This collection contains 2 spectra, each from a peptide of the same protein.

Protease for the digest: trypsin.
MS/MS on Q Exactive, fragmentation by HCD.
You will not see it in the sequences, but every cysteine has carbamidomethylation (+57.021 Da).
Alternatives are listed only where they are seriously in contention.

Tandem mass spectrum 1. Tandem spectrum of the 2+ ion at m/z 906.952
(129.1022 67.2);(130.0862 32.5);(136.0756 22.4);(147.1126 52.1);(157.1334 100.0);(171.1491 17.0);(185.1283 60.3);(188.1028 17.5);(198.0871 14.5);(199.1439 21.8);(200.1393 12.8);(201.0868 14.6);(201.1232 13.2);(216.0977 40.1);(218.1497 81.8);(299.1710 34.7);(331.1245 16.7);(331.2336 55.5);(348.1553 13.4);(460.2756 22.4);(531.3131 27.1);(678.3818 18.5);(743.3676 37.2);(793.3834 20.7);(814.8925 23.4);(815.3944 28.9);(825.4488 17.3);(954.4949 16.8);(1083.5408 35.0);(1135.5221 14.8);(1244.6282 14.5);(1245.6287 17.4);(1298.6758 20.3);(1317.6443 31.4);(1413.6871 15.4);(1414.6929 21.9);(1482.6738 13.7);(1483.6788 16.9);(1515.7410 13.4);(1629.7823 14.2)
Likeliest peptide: AINTDSKEEFFAELAK (secure, 99%)
Identified fragments: 129.10 [y1-H2O]; 130.09 [y1-NH3]; 147.11 [y1]; 157.13 [a2]; 185.13 [b2]; 188.10 [int. NT-CO]; 198.09 [int. NT-H2O]; 200.14 [y2-H2O]; 201.09 [int. AE]; 201.12 [y2-NH3]; 216.10 [int. NT]; 218.15 [y2]; 299.17 [b3]; 331.12 [int. NTD]; 331.23 [y3]; 348.16 [int. FAE]; 460.28 [y4]; 531.31 [y5]; 678.38 [y6]; 814.89 [y14(2+)]; 815.39 [y14(2+) iso1]; 825.45 [y7]; 954.49 [y8]; 1083.54 [y9]; 1135.52 [b10]; 1413.69 [y12]; 1414.69 [y12 iso1]; 1482.67 [b13]; 1483.68 [b13 iso1]

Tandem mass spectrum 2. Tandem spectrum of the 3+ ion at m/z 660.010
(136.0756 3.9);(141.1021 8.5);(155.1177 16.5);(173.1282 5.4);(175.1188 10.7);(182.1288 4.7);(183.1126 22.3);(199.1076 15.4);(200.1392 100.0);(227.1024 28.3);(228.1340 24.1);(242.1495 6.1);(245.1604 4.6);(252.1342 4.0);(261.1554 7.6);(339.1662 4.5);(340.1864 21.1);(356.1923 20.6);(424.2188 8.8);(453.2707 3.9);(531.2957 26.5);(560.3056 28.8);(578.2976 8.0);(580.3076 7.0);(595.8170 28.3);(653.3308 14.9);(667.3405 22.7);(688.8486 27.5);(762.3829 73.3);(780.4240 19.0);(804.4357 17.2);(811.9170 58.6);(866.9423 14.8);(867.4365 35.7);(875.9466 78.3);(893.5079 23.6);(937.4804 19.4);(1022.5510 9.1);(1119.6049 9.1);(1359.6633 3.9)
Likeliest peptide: NIQVFADETRPYLQGAR (secure, 99%)
Identified fragments: 136.08 [immonium Y]; 175.12 [y1]; 200.14 [a2]; 228.13 [b2]; 242.15 [int. IQ]; 339.17 [b3-NH3]; 356.19 [b3]; 531.30 [y9(2+)]; 595.82 [y10(2+)]; 653.33 [y11(2+)]; 688.85 [y12(2+)]; 762.38 [y13(2+)]; 804.44 [y7]; 811.92 [y14(2+)]; 866.94 [b15(2+)]; 867.44 [y15-NH3(2+)]; 875.95 [y15(2+)]; 1359.66 [y12-NH3]
Likely co-fragmented peptide: LSPELISGVYNK [z=2] - 261.16 [y2]; 424.22 [y3]; 580.31 [y5]; 667.34 [y6]; 780.42 [y7]; 893.51 [y8]; 1022.55 [y9]; 1119.60 [y10]

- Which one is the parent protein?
  Methylthioribose-1-phosphate isomerase (mtnA, A3DD27, Acetivibrio thermocellus).

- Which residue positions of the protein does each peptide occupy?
  AINTDSKEEFFAELAK (63-78), NIQVFADETRPYLQGAR (181-197).

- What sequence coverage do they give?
  The peptides include 33 of the 342 residues of the protein (10%).